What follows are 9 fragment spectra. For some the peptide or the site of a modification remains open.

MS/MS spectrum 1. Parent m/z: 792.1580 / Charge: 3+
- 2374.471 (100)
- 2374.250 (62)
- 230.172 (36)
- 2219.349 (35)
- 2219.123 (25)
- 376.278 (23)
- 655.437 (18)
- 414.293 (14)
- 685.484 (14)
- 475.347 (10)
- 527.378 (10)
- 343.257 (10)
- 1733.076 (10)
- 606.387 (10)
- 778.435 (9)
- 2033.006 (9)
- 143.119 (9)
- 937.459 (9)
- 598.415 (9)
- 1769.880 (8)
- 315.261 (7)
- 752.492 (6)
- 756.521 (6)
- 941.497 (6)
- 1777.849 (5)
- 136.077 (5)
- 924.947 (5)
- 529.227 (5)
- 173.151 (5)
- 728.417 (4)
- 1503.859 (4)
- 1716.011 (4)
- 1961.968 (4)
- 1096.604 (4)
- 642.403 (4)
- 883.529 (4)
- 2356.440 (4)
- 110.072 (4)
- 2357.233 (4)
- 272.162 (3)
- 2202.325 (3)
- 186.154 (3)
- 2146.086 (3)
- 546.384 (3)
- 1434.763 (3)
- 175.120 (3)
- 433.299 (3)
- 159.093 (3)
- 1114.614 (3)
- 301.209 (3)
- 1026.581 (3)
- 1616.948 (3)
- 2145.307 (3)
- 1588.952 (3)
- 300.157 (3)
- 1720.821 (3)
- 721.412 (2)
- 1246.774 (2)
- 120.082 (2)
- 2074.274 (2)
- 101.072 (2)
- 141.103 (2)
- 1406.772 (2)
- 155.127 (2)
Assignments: y1 +K[TMT6plex] = 376.28 | y2 +G = 433.30 | y3 +L = 546.38 | y11 = 1733.08 | y14 +LID = 2074.27 | b1 +[TMT6plex]-A = 301.21 | b2 +L = 414.29 | b3 +I = 527.38 | b4 +D = 642.40 | b9 = 1503.86 | b10 +L = 1616.95 | b11 +V = 1716.01 | a10 = 1588.95 | parent = 2374.47 | immonium Q = 101.07 | whole tag = 230.17
Candidate: [TMT6plex]-ALIDK[TMT6plex]EQPQLVILGK[TMT6plex] + a sodium ion in place of a proton (+21.982 Da) (site open) (low)
Measured neutral mass: 2373.452 Da

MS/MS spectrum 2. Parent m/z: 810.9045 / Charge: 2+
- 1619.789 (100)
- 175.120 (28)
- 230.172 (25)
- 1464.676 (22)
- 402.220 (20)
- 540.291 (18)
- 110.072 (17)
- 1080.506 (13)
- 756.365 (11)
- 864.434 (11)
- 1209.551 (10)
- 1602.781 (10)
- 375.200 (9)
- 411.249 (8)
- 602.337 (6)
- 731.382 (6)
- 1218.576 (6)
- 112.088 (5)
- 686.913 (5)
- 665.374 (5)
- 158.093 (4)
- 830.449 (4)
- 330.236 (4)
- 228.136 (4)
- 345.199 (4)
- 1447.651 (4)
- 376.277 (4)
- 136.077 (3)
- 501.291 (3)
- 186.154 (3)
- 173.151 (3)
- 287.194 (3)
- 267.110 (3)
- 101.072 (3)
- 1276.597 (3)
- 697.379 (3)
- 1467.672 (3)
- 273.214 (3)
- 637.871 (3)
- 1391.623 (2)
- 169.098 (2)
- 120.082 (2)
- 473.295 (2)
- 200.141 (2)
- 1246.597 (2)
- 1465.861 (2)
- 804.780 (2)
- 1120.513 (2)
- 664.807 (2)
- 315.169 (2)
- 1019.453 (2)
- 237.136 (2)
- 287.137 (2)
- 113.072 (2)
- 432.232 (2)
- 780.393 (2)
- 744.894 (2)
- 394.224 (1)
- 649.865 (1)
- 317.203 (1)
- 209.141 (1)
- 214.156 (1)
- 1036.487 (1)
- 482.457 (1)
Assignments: y1 +R = 175.12 | y3 +HV = 411.25 | y4 +E = 540.29 | y6 +TD = 756.37 | y10 = 1218.58 | b1 +[TMT6plex]-G = 287.19 | b2 +D = 402.22 | b3 +V = 501.29 | b4 +T = 602.34 | b6 +FD = 864.43 | b8 +TD = 1080.51 | b9 +E = 1209.55 | y1-NH3 = 158.09 | y3-NH3 = 394.22 | b10-H2O²⁺ = 664.81 | a3 = 473.30 | parent = 1619.79 | immonium H = 110.07 | immonium R-NH3 = 112.09 | immonium F = 120.08 | whole tag = 230.17
Candidate: [TMT6plex]-GDVTFDTDEHVR isolated at M+1 (fairly high)
Measured neutral mass: 1619.794 Da (M+1 peak)
Residues the ladder does not order: F5-D6, T7-D8, H10-V11

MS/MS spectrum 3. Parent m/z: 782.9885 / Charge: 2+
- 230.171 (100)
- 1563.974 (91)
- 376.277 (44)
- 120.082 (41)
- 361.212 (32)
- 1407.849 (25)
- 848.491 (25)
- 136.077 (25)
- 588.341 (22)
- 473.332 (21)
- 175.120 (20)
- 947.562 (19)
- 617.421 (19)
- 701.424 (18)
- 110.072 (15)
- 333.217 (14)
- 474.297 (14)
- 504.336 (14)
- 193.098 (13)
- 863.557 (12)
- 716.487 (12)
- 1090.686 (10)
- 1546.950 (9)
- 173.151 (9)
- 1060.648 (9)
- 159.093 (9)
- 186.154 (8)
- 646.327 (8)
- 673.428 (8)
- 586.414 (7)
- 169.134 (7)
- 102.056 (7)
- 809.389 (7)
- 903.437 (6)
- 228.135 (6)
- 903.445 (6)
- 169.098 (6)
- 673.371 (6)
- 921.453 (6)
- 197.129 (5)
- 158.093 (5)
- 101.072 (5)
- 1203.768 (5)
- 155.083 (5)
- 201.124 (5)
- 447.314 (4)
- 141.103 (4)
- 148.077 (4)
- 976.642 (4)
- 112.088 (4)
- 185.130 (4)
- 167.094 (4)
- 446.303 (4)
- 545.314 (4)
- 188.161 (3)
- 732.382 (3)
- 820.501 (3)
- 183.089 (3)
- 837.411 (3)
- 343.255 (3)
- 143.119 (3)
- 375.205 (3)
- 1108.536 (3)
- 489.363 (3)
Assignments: y1 +K[TMT6plex] = 376.28 | y2 +Q = 504.34 | y3 +L = 617.42 | y4 +V = 716.49 | y5 +F = 863.56 | y6 +L = 976.64 | y7 +N = 1090.69 | y8 +I = 1203.77 | b1 +[TMT6plex]-M = 361.21 | b2 +I = 474.30 | b3 +N = 588.34 | b4 +L = 701.42 | b5 +F = 848.49 | b6 +V = 947.56 | b7 +L = 1060.65 | a1 = 333.22 | a2 = 446.30 | a4 = 673.43 | a5 = 820.50 | parent = 1563.97 | internal NLF = 375.21 | immonium Q = 101.07 | immonium F = 120.08 | whole tag = 230.17
Candidate: [TMT6plex]-MINLFVLQK[TMT6plex] isolated at M+1 (high)
Measured neutral mass: 1563.962 Da (M+1 peak)
Residues the ladder does not order: none

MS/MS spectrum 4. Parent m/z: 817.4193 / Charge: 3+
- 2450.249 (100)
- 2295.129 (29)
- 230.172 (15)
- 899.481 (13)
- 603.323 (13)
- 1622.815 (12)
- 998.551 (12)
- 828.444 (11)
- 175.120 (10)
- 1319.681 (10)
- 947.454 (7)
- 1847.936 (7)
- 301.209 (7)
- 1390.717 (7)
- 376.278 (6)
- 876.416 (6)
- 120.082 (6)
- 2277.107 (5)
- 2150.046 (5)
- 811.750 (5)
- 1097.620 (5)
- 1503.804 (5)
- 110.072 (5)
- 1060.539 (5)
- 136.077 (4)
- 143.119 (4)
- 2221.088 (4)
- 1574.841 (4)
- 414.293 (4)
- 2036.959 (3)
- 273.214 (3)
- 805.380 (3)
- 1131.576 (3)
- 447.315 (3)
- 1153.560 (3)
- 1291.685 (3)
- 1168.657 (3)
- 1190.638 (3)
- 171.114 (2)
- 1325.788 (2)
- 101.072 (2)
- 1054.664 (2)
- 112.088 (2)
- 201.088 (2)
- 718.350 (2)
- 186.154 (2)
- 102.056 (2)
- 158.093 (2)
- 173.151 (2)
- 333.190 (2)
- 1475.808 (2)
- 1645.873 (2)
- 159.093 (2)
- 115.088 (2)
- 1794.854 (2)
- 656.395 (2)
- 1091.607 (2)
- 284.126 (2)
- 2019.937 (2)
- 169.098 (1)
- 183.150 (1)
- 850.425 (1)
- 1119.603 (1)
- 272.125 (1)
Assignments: none
Candidate: no reliable match
Measured neutral mass: 2449.236 Da

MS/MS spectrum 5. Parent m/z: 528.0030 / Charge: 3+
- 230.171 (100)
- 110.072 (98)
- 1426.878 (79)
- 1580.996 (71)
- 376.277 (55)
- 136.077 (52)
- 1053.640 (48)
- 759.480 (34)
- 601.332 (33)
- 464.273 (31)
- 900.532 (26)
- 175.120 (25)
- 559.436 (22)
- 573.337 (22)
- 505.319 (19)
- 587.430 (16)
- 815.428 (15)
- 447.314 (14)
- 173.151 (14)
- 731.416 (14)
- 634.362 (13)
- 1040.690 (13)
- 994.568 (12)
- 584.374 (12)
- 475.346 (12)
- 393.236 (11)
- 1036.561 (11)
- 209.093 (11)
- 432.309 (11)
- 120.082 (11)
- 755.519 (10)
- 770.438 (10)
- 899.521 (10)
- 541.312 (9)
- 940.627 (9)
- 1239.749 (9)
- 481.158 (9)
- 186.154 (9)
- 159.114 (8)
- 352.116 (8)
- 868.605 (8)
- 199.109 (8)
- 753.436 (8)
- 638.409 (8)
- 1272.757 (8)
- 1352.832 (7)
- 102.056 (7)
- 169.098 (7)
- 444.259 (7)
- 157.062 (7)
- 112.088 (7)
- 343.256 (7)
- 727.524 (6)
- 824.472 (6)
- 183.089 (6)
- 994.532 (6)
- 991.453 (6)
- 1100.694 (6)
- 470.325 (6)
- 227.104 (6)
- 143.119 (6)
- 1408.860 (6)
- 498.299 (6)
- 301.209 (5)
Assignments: y1 +R = 175.12 | y4 +PAT = 444.26 | y5 +P = 541.31 | y10 = 994.57 | b1 +[TMT6plex]-K[TMT6plex] = 587.43 | b3 +PA = 755.52 | b4 +I = 868.61 | b5²⁺ +A = 470.33 | b6 +T = 1040.69 | a1 = 559.44 | a3 = 727.52 | parent = 1581.00 | immonium R-NH3 = 112.09 | whole tag = 230.17
Candidate: [TMT6plex]-K[TMT6plex]PAIATPPATR isolated at M+1 (fairly high)
Measured neutral mass: 1580.987 Da (M+1 peak)
Residues the ladder does not order: P2-A3, P8-T10

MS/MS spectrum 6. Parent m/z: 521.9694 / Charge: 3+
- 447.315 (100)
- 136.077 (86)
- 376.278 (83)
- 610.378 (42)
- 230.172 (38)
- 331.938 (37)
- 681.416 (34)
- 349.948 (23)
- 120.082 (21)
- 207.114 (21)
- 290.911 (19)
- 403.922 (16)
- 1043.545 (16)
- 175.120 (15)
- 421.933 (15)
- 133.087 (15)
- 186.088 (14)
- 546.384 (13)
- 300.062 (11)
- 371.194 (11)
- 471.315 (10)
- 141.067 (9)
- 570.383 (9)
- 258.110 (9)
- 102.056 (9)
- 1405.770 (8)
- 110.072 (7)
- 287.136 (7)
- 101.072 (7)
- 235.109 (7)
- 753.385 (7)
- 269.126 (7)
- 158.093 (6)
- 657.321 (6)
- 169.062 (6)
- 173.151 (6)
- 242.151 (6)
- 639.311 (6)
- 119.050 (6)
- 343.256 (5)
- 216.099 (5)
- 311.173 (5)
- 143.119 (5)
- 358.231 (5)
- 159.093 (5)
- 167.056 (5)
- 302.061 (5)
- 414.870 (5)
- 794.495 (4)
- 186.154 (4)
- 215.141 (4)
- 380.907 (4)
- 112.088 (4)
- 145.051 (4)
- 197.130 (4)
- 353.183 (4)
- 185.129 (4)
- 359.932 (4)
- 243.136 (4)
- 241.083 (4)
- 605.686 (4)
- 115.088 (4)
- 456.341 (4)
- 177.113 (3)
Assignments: y1 +K[TMT6plex] = 376.28 | y2 +A = 447.32 | y3 +Y = 610.38 | y4 +A = 681.42 | y5 +I = 794.50 | b2 +AN = 186.09 | b3 +T = 287.14 | b6 +LQE = 657.32 | b2-NH3 = 169.06 | b3-H2O = 269.13 | b6-H2O = 639.31 | b7-NH3 = 753.39 | a2 = 158.09 | internal IA = 185.13 | internal TL-H2O = 197.13 | internal AY-CO = 207.11 | internal TL = 215.14 | internal NT = 216.10 | internal AY = 235.11 | internal LQ = 242.15 | internal EL = 243.14 | internal QE = 258.11 | internal LQE-H2O = 353.18 | internal LQE = 371.19 | immonium Q = 101.07 | immonium E = 102.06 | immonium Y = 136.08 | whole tag = 230.17
Candidate: ANTLQELIAYAK[TMT6plex] (high)
Measured neutral mass: 1562.886 Da
Residues the ladder does not order: A1-N2, L4-E6

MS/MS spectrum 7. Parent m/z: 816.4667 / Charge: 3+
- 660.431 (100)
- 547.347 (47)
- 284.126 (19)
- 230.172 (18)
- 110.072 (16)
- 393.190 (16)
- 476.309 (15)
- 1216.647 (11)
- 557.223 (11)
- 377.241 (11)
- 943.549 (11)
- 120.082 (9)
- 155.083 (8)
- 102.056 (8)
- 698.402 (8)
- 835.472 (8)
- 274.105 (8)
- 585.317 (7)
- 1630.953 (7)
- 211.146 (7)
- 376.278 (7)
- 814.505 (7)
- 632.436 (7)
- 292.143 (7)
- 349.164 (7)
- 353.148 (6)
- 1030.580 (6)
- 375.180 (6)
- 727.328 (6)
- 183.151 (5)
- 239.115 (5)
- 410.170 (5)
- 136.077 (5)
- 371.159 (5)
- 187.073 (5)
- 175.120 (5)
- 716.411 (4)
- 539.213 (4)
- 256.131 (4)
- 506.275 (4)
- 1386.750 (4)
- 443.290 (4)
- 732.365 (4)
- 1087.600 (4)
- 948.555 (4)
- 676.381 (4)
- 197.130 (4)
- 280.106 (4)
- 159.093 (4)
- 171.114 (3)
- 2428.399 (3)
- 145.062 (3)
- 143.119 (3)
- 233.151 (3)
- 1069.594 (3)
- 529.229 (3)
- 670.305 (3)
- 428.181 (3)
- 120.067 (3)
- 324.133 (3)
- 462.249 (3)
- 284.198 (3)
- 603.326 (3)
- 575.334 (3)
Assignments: y1 +T = 120.07 | y2 +I = 233.15 | y4 +PL = 443.29 | y8 = 835.47 | y9 +L = 948.56 | b1 +[TMT6plex]-F = 377.24 | b2 +V = 476.31 | b3 +A = 547.35 | b4 +L = 660.43 | b6 +PG = 814.51 | b7 +E = 943.55 | b8 +S = 1030.58 | b9 +G = 1087.60 | b10 +E = 1216.65 | b12 +LG = 1386.75 | y1-H2O = 102.06 | b9-H2O = 1069.59 | a4 = 632.44 | internal VA-CO = 143.12 | internal SG = 145.06 | internal PG = 155.08 | internal VA = 171.11 | internal LP-CO = 183.15 | internal GE = 187.07 | internal LP = 211.15 | internal HT = 239.12 | internal GES = 274.11 | internal PGE = 284.13 | internal VAL = 284.20 | internal PGH = 292.14 | internal PGES = 371.16 | internal PGHT = 393.19 | internal PGESG = 428.18 | internal PGESGE = 557.22 | internal PGHTPL = 603.33 | immonium H = 110.07 | immonium F = 120.08 | whole tag = 230.17
Candidate: [TMT6plex]-FVALPGESGELGILPGHTPLIT (high)
Measured neutral mass: 2446.378 Da
Cleavage: one end was not made by the enzyme
Residues the ladder does not order: P5-G6, L11-G12, P15-T18, P19-L20

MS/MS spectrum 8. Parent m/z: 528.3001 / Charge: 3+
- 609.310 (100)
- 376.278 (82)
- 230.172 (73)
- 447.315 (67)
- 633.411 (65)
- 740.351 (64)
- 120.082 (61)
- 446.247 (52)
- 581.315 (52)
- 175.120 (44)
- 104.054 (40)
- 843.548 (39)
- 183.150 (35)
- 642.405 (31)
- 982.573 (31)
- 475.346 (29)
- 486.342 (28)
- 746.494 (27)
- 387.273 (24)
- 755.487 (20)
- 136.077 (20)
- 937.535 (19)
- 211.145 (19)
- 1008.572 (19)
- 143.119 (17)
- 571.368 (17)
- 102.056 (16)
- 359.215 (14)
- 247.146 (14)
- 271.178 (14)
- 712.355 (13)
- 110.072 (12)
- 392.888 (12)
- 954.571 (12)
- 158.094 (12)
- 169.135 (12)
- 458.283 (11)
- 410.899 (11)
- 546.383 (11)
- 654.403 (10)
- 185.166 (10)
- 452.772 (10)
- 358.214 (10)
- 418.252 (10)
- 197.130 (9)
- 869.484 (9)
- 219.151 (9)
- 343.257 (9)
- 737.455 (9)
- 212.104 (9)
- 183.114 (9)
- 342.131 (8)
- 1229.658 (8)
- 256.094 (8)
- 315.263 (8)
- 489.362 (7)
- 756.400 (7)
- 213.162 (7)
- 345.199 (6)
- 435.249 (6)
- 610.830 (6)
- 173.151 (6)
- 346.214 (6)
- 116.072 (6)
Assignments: y1 +R = 175.12 | y3 +VL = 387.27 | y4 +V = 486.34 | y5 +F = 633.41 | y6 +L = 746.49 | y7 +P = 843.55 | b1 +[TMT6plex]-E = 359.22 | b2 +S = 446.25 | b3 +Y = 609.31 | b4 +M = 740.35 | y1-NH3 = 158.09 | y2-NH3 = 271.18 | a2 = 418.25 | a3 = 581.32 | a4 = 712.36 | internal PL-CO = 183.15 | internal VL-CO = 185.17 | internal PL = 211.15 | internal VL = 213.16 | internal FV-CO = 219.15 | internal FV = 247.15 | internal FVV = 346.21 | internal PLF = 358.21 | immonium E = 102.06 | immonium M = 104.05 | immonium F = 120.08 | immonium Y = 136.08 | whole tag = 230.17
Candidate: [TMT6plex]-ESYMPLFVVLR (high)
Measured neutral mass: 1581.878 Da
Residues the ladder does not order: V9-L10

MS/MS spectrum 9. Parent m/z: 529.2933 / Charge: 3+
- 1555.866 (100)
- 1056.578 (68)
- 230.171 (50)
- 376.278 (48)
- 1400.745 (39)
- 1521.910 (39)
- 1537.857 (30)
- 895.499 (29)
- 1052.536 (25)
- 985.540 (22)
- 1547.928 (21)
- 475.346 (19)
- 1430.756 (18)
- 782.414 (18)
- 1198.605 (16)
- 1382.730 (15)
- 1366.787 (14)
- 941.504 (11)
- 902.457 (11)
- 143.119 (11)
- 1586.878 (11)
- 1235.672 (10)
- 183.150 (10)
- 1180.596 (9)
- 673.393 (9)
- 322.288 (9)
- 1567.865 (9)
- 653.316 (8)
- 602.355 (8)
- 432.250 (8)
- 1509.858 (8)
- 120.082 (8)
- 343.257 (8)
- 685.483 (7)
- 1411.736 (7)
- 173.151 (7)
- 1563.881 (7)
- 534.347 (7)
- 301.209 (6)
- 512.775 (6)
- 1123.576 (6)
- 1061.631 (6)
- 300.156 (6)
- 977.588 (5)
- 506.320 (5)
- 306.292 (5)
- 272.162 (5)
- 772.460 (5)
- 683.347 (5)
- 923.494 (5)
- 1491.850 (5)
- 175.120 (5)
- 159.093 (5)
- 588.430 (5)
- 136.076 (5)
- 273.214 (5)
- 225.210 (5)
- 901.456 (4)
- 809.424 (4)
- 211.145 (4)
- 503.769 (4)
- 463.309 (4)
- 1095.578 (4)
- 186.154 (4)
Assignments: y1 +K[TMT6plex] = 376.28 | y2 +S = 463.31 | y3 +A = 534.35 | b1 +[TMT6plex]-A = 301.21 | b2 +M = 432.25 | b4 +VA = 602.36 | b5 +A = 673.39 | b6 +V = 772.46 | b8 +LE[Cation:Ca] = 1052.54 | b9 +A = 1123.58 | a1 = 273.21 | a9 = 1095.58 | whole tag = 230.17
Candidate: [TMT6plex]-AMVAAVLEASK[TMT6plex] with a calcium ion in place of two protons (+37.947 Da) (unlocalised) (low)
Measured neutral mass: 1584.858 Da

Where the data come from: Biological source: Cupriavidus necator H16. The protease here was trypsin. The peptides were measured on Q Exactive. Note that fragments of known charge are reported as if singly charged.